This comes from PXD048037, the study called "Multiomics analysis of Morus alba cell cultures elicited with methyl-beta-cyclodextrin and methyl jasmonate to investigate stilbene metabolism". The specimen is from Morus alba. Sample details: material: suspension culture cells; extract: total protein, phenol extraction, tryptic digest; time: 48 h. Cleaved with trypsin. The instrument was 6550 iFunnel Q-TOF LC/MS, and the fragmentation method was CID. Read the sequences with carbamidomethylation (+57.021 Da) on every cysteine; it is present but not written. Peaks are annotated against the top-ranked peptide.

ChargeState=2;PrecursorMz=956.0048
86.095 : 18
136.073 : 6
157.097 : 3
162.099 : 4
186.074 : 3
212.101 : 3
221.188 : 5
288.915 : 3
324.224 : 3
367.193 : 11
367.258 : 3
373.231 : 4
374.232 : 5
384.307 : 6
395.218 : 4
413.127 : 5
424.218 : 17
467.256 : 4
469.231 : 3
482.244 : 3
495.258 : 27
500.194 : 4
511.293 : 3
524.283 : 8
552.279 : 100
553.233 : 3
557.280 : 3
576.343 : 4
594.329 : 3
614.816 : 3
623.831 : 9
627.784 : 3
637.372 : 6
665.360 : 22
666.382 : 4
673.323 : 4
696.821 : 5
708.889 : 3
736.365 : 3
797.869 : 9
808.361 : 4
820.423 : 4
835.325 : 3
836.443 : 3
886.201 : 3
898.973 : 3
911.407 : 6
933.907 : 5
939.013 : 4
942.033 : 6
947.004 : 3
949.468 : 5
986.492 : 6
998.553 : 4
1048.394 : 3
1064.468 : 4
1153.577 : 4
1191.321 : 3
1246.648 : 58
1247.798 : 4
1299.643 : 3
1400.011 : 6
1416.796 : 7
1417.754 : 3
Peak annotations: {"y5": 576.343, "y6 +C": 736.365, "y11": 1246.648, "y11++": 623.831, "y13++ +GI": 708.889, "b4": 367.193, "b5 +G": 424.218, "b6 +A": 495.258, "b7 +G": 552.279, "b8 +I": 665.360, "y11-H2O++": 614.816, "a7": 524.283, "a8": 637.372, "prec-H2O++": 947.004, "PN internal": 212.101, "Imm-L/I": 86.095}
Sequence: [Gln->pyro-Glu]-QAALGAGIPNTVVCTTINK
Estimated probability: 0.90
Formula: C82H139N23O27S; Intensity explained: 60%